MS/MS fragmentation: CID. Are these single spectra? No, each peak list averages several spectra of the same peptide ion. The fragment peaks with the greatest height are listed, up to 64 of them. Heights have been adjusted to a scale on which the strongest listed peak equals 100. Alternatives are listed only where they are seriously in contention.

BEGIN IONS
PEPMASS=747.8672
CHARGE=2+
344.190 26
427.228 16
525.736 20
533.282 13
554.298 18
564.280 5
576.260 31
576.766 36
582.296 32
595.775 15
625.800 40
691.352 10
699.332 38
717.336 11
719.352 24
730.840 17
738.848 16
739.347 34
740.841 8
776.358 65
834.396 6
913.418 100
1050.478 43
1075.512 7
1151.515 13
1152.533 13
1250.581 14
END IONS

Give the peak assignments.
344.190 is b3, 427.228 is b4-H2O, 525.736 is y8²⁺, 533.282 is y4, 554.298 is a5, 564.280 is b5-H2O, 576.260 is y9²⁺, 576.766 is y9²⁺ M+1, 582.296 is b5, 625.800 is y10²⁺, 691.352 is a6, 699.332 is y11²⁺, 719.352 is b6, 738.848 is precursor-H2O²⁺, 739.347 is precursor-NH3²⁺, 776.358 is y6, 913.418 is y7, 1050.478 is y8, 1075.512 is b9, 1151.515 is y9, 1152.533 is y9 M+1, 1250.581 is y10

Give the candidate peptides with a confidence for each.
- PFVTHHNELNMR (confidence 99%)